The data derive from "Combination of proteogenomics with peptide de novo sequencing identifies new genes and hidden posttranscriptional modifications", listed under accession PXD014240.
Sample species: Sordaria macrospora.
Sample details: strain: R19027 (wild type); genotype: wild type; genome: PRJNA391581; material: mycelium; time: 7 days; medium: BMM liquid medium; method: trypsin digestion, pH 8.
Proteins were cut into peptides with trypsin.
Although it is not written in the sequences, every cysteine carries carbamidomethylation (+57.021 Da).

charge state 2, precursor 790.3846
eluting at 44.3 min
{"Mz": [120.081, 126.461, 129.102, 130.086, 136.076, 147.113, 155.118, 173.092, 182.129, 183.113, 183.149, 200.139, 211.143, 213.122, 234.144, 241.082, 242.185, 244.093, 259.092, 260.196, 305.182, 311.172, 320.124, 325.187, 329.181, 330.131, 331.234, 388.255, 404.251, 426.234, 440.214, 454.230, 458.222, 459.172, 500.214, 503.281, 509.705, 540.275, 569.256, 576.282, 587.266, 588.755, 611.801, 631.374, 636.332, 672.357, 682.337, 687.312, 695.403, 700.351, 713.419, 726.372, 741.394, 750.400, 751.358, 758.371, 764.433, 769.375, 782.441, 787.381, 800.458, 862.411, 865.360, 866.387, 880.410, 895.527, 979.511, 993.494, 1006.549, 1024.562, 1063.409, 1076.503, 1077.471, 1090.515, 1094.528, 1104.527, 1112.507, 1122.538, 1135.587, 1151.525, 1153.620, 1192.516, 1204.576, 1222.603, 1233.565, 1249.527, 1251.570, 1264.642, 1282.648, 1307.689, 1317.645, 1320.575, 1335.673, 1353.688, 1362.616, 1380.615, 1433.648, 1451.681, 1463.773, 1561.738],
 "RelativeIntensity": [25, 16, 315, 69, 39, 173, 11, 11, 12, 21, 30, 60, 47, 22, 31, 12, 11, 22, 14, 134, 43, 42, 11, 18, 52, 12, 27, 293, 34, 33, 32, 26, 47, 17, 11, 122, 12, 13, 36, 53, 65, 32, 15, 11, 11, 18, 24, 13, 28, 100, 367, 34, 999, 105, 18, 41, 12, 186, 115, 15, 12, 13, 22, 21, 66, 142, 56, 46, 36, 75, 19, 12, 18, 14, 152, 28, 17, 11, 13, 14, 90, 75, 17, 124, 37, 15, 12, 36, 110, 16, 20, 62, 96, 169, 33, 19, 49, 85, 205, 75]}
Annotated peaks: {"147.113": "y1+", "260.196": "y2+", "331.234": "y3+", "388.255": "y4+", "503.281": "y5+", "713.419": "y7+", "880.410": "y8+", "993.494": "y9+", "1122.538": "y10+", "1251.570": "y11+", "1380.615": "y12+", "1451.681": "y13+", "200.139": "b2+", "329.181": "b3+", "458.222": "b4+", "587.266": "b5+", "700.351": "b6+", "1077.471": "b9+", "1192.516": "b10+", "1249.527": "b11+", "1320.575": "b12+", "1433.648": "b13+", "129.102": "y1-H2O+", "130.086": "y1-NH3+", "242.185": "y2-H2O+", "695.403": "y7-H2O+", "782.441": "y8-H3PO4+", "862.411": "y8-H2O+", "895.527": "y9-H3PO4+", "1024.562": "y10-H3PO4+", "1104.527": "y10-H2O+", "1153.620": "y11-H3PO4+", "1233.565": "y11-H2O+", "1282.648": "y12-H3PO4+", "1362.616": "y12-H2O+", "1353.688": "y13-H3PO4+", "182.129": "b2-H2O+", "183.113": "b2-NH3+", "311.172": "b3-H2O+", "440.214": "b4-H2O+", "569.256": "b5-H2O+", "682.337": "b6-H2O+", "769.375": "b7-H3PO4+", "979.511": "b9-H3PO4+", "1094.528": "b10-H3PO4+", "576.282": "b11-H3PO4++", "1222.603": "b12-H3PO4+", "611.801": "b12-H3PO4++", "1335.673": "b13-H3PO4+", "672.357": "a6+", "741.394": "prec-H3PO4++", "183.149": "int PI-CO", "211.143": "int PI", "241.082": "int EE-H2O", "244.093": "int DGA", "259.092": "int EE", "330.131": "int AEE", "454.230": "int PIDGA", "459.172": "int AEEE"}
Candidate: KAEEELS[Phospho]PIDGALK
Confidence: 99%
Modifications: phosphorylation on S7
Calculated monoisotopic mass: 1578.7542 Da
Precursor mass error: +0.3 ppm
Explained intensity: 82%
Bond coverage: 12 of 13
Source protein: RanBD1 domain-containing protein (SMACR_06564, A0A8S8ZUH4)
Neutral mass: 1578.755 Da
Order not fixed by the main ion series: P8-I9